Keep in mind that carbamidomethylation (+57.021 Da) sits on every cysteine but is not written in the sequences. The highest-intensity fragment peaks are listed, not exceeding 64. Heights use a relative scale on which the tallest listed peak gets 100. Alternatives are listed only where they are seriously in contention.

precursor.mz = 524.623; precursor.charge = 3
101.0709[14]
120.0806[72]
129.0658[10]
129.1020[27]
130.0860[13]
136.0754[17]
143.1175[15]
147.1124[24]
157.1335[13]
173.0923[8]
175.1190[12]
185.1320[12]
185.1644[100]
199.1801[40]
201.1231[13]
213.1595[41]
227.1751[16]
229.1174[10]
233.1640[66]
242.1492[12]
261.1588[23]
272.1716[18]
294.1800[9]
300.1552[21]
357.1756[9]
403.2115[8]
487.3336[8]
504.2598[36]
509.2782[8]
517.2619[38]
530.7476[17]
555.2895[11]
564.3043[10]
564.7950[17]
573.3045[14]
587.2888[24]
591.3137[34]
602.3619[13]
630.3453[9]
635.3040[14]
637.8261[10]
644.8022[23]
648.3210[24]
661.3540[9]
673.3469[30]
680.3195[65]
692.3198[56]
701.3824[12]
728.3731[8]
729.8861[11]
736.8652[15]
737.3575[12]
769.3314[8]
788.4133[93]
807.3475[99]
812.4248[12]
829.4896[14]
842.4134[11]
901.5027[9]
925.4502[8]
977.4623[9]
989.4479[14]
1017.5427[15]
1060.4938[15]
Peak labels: {"101.0709": "imm Q", "175.1190": "y1", "199.1801": "a2", "227.1751": "b2", "487.3336": "y4", "509.2782": "y9++", "564.3043": "y10-H2O++", "564.7950": "y10-NH3++", "573.3045": "y10++", "602.3619": "y5", "637.8261": "y11++", "673.3469": "y12++", "729.8861": "y13++", "829.4896": "y7", "1017.5427": "y9"}
Interpretation: ILAEQGMNIDAIKR
Confidence in the match: 90%
Modified residues: none
Chemical formula: C67H118N20O21S
Calculated mass: 1570.8501 Da
Intensity explained: 16%
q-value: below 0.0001
Neutral mass: 1570.847 Da
Apparently also in the isolation window: VLADLAM(ox)NHPEAFK, 3+, precursor 524.60. Ions: y1 147.1124, b2 213.1595, y2 294.1800, y5 591.3137, y6 728.3731, y7 842.4134, y8 989.4479

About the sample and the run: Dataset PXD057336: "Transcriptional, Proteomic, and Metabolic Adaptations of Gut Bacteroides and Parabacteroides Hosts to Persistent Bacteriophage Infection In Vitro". The enzyme used for digestion was trypsin. MS/MS on Orbitrap Exploris 480, fragmentation by HCD.